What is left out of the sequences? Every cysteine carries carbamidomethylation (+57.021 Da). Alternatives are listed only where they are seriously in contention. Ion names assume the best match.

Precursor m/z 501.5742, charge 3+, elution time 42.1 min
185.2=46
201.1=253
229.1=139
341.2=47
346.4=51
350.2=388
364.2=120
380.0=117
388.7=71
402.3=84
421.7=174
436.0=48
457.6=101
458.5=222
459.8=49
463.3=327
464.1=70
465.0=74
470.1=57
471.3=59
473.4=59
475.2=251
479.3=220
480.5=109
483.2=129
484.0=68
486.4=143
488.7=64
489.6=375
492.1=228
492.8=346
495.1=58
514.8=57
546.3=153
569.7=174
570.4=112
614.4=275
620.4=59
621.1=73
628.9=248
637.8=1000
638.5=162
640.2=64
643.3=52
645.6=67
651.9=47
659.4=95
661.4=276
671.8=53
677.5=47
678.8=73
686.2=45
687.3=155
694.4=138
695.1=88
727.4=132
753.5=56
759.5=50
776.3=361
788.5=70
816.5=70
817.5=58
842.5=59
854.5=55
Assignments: {"y_3": 346.4, "y_4": 475.2, "y_5": 546.3, "y_6": 661.4, "y_7": 776.3, "y_7++": 388.7, "y_11++": 637.8, "y_12++": 694.4, "y_12+++": 463.3, "b_2": 229.1, "b_5": 614.4, "b_6": 727.4, "b_6++": 364.2, "b_7": 842.5, "b_7++": 421.7, "b_8++": 479.3, "b_9++": 514.8, "b_12++": 678.8, "y_11-H2O++": 628.9, "b_10-H2O++": 570.4, "a_2 or y_2-NH3": 201.1}
Suggested sequence: DINRDIDDAEQAK 0.99
Modifications: none | Share of listed intensity explained: 50% | Backbone bonds with an ion: 9 of 12 | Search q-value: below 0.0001 | Protein match: ATP synthase subunit b (atpF, A6QIV1) | Precursor neutral mass: 1501.701 Da

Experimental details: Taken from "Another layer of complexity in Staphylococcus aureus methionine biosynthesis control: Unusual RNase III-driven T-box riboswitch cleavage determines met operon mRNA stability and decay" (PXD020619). Biological source: Staphylococcus aureus subsp. aureus str. Newman. The sample: strain: Newman; material: cells; medium: chemically defined medium without methionine; treatment: methionine addition after methionine deprivation; dose: 10 mM methionine; time: 60 min after methionine addition; method: Orbitrap Elite, label-free. Digestion of the proteins employed trypsin. MS2 fragmentation method: CID. Fragment masses are of low resolution, good to about 0.5 m/z.